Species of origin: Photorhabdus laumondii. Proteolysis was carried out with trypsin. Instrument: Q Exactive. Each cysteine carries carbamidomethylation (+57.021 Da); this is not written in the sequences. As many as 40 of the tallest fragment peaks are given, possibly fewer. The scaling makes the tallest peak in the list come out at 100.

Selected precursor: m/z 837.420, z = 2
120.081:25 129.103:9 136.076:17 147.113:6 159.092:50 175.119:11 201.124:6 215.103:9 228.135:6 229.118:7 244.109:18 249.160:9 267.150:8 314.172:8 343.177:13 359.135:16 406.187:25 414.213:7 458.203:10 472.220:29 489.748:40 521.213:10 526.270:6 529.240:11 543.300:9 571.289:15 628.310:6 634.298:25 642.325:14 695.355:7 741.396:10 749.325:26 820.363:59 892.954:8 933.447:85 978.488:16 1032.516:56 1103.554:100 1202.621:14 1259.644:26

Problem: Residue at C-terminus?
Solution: R, that is, arginine.

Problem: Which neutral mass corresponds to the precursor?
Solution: 1672.825 Da, found by subtracting 1.00728 from the m/z and multiplying the difference by 2.

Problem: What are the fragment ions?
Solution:
175.119 → y1 +R
406.187 → y3 +AC
521.213 → y4 +D
634.298 → y5 +L
749.325 → y6 +D
820.363 → y7 +A
933.447 → y8 +L
1032.516 → y9 +V
1103.554 → y10 +A
1202.621 → y11 +V
1259.644 → y12 +G
229.118 → b2 +LD
472.220 → b4 +WG
571.289 → b5 +V
642.325 → b6 +A
741.396 → b7 +V
201.124 → a2
543.300 → a5
228.135 → int(GVA)
244.109 → int(WG)
343.177 → int(WGV)
359.135 → int(DWG)
414.213 → int(WGVA)
458.203 → int(DWGV)
159.092 → imm W

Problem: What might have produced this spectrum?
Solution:
#1 LDWGVAVLADLDACR	confident, 99%

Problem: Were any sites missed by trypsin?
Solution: No missed cleavages.